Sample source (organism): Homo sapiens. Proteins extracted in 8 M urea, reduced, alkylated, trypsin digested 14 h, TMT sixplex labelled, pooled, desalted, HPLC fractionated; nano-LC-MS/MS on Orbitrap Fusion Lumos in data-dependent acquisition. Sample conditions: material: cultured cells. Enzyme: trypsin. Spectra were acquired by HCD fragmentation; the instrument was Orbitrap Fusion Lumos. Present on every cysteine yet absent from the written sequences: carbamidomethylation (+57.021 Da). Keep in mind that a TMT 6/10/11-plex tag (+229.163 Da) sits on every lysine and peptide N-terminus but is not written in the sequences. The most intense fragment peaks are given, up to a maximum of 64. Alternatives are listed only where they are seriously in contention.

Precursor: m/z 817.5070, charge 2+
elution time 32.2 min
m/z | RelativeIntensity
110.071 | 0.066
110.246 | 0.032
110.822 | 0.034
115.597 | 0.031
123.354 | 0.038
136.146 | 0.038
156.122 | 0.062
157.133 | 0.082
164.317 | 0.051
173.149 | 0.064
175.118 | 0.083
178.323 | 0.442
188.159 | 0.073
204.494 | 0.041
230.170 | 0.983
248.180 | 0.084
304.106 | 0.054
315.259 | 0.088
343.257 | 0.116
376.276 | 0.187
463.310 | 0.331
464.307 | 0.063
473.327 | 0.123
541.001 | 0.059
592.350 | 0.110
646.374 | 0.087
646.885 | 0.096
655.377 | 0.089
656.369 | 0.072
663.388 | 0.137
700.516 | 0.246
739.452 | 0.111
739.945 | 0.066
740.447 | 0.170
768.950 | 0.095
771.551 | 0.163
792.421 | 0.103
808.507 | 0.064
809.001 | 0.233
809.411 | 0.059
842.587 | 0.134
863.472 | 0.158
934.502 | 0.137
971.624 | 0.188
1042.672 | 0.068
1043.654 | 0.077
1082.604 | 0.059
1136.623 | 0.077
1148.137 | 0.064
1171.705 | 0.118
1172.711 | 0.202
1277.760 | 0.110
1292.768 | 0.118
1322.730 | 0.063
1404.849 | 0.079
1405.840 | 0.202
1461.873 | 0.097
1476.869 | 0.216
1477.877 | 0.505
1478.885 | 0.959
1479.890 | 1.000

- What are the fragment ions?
  - 230.170: intact tag
- 315.259: a1
- 343.257: b1
- 376.276: y1
- 463.310: y2
- 592.350: y3
- 646.374: y8++
- 663.388: y4
- 700.516: b2
- 771.551: b3
- 792.421: y5
- 808.507: precursor-H2O++
- 809.001: precursor-NH3++
- 842.587: b4
- 863.472: y6
- 934.502: y7
- 971.624: b5
- 1042.672: b6
- 1171.705: b7

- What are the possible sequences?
  LKAAEAESK
Reliability: 99%

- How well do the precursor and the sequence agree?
  Referenced to the computed m/z of 817.5082, the error is -1.5 ppm.